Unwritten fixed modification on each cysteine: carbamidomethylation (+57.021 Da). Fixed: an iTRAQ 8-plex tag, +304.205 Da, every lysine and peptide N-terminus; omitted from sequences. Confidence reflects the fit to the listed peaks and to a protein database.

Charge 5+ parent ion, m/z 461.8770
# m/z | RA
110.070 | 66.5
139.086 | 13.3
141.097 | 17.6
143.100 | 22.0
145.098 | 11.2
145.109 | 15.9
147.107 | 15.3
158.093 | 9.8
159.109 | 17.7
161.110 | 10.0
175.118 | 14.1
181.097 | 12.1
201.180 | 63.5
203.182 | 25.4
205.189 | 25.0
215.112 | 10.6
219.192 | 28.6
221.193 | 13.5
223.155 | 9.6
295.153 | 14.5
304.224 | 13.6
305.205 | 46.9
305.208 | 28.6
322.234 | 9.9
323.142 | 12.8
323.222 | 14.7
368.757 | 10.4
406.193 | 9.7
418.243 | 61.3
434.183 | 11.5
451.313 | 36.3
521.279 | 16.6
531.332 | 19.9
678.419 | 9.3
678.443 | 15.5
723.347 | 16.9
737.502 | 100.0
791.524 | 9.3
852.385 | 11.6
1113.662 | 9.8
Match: KPTEQGGAHINLK (fairly confident, 90%)
Chemical formula: C81[13C]21H173N28[15N]3O28
Theoretical neutral mass: 2304.3682 Da
Mass error: -8.5 ppm
Explained intensity: 32%
Measured neutral mass: 2304.349 Da
Ion assignments:
ion	m/z
y1	451.313
y3	678.443
y4	791.524
y8	1113.662
b1	737.502
int. GGAH	323.142
H immonium	110.070
whole tag	305.208

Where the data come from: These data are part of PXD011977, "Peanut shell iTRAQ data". Sample source (organism): Arachis hypogaea. Sample details: run type: fraction series; material: shell; extract: high-pH reversed-phase peptide fraction; itraq channels: mixed treatment conditions. Protease: trypsin. Spectra from TripleTOF 5600.